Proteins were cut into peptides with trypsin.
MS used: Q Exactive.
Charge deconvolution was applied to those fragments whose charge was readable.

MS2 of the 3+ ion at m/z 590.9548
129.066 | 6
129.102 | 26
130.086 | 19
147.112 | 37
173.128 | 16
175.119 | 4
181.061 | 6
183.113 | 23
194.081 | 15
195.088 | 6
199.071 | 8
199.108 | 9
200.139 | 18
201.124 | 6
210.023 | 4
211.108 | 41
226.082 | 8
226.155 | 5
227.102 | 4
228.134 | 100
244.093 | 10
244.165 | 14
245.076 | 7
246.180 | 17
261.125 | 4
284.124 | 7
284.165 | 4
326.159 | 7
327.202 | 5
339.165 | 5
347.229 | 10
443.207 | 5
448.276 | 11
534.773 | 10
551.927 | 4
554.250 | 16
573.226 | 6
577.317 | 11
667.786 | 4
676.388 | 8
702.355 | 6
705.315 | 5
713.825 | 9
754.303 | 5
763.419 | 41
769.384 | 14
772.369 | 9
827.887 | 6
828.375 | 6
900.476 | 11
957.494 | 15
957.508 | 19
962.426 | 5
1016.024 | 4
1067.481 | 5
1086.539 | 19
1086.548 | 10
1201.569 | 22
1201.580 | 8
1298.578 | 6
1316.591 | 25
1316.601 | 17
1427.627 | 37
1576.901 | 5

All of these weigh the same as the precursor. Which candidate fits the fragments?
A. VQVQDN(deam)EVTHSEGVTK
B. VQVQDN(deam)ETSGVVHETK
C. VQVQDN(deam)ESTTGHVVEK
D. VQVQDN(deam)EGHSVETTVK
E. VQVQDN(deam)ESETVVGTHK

D = VQVQDN(deam)EGHSVETTVK. Series b and y, matched ions: 9 for A, 8 for B, 8 for C, 15 for D and 8 for E.

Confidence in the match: 99%
What each peak is:
- 228.134: b2
- 211.108: b2-NH3
- 763.419: y7
- 1427.627: y13-NH3
- 147.112: y1
- 129.102: y1-H2O
- 183.113: int(TV-H2O)
- 1201.569: y11
- 130.086: y1-NH3
- 1086.539: y10
- 200.139: a2
- 1316.601: y12
- 246.180: y2
- 173.128: int(TV-CO)
- 957.494: y9
- 900.476: y8
- 448.276: y4
- 577.317: y5
- 347.229: y3
- 534.773: y10-H2O++
- 244.093: int(QD)
- 713.825: y13-H2O++
- 772.369: y14++
- 676.388: y6
- 245.076: int(N(deam)E)
- 827.887: y15-NH3++
- 1298.578: y12-H2O
- 201.124: int(TV)
- 195.088: int(GH)
- 327.202: b3